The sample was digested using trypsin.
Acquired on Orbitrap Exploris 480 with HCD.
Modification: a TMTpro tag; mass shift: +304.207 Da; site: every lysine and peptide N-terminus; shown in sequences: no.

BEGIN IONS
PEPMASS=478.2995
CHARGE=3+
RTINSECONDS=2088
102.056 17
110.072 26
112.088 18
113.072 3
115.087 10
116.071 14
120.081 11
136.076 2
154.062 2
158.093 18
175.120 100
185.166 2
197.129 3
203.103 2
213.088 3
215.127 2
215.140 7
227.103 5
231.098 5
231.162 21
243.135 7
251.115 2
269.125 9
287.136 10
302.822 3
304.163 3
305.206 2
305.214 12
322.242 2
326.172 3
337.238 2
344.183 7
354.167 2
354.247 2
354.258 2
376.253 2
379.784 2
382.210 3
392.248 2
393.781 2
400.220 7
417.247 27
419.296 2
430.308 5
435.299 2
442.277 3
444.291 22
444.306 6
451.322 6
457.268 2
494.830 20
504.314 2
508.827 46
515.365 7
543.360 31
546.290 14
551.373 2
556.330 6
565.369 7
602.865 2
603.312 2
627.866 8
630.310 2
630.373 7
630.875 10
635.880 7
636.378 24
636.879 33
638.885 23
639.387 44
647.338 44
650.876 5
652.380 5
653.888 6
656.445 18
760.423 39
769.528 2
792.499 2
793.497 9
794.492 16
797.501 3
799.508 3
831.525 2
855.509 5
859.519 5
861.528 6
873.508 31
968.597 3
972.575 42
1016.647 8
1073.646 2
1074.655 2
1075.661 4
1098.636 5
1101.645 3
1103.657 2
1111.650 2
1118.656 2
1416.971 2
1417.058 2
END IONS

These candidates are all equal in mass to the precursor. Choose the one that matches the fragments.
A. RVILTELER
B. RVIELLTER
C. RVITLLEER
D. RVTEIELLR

Selected: A, RVILTELER. Count the b and y ions that match: 15 for A, 8 for B, 10 for C and 4 for D.

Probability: 99%
Fragment assignments: 102.06 -> E immonium | 112.09 -> R-NH3 immonium | 158.09 -> y1-NH3 | 175.12 -> y1 | 197.13 -> int. LT-H2O | 203.10 -> int. TE-CO | 213.09 -> int. TE-H2O | 215.14 -> int. LT | 231.10 -> int. TE | 231.16 -> b1(2+) | 243.14 -> int. EL | 287.14 -> y2-NH3 | 304.16 -> y2 | 305.21 -> whole tag | 326.17 -> int. LTE-H2O | 337.24 -> b3(2+) | 344.18 -> int. LTE | 393.78 -> b4(2+) | 400.22 -> y3-NH3 | 417.25 -> y3 | 435.30 -> b5-H2O(2+) | 444.31 -> b5(2+) | 457.27 -> int. ILTE | 508.83 -> b6(2+) | 543.36 -> b2-NH3 | 546.29 -> y4 | 565.37 -> b7(2+) | 630.31 -> y5-NH3 | 647.34 -> y5 | 656.45 -> b3-NH3 | 760.42 -> y6 | 769.53 -> b4-NH3 | 873.51 -> y7 | 972.58 -> y8 | 1016.65 -> b6